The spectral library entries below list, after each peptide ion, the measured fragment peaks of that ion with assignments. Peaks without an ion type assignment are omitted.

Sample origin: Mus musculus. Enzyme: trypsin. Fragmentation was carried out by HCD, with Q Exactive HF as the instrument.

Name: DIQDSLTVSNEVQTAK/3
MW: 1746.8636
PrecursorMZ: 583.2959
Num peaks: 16
101.071 21 Imm-Q
102.055 25 Imm-E
129.102 44 y1-H2O
130.087 33 y1-NH3
147.113 67 y1
201.123 100 a2
229.119 20 b2
319.198 15 y3
331.126 13 QDS internal
357.179 13 b3
447.257 20 y4
546.328 22 y5
675.370 22 y6
789.412 27 y7
859.416 15 y8-NH3
876.443 55 y8
How sure: near certain, 99%